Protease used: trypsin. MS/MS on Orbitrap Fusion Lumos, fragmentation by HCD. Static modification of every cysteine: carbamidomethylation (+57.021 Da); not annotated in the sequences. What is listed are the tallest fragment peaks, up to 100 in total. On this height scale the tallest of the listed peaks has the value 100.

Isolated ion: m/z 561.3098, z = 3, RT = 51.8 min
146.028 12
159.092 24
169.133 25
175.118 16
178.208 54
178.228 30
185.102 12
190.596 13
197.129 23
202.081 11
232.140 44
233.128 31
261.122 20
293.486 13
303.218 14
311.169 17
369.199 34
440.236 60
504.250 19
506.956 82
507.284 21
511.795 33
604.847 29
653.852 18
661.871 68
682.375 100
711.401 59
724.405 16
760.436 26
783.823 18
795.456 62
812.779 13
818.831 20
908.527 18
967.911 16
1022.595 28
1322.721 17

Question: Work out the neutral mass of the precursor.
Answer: M = (m/z − 1.00728) × 3 = 1680.908 Da.

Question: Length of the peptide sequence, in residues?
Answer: A total of 14 residues.

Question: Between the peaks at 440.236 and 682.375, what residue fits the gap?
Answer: Gap of 242.139 observed, consistent with residue mass 242.138 for lysine (K) with a diglycine remnant of ubiquitin.

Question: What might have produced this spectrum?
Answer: YPVNSVNILK(gg)AHGR
Confidence in the match: confident, 99%
Next best: none close

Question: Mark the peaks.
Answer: 682.38 = y5, 506.96 = y13+++, 661.87 = y11++, 795.46 = y6, 440.24 = y4, 711.40 = y12++, 232.14 = y2, 369.20 = y3, 511.80 = y8++, 233.13 = a2, 604.85 = y10++, 1022.60 = y8, 169.13 = int. PV-CO, 197.13 = int. PV, 261.12 = b2, 311.17 = int. PVN, 1322.72 = y11, 175.12 = y1, 185.10 = y3++, 202.08 = int. NS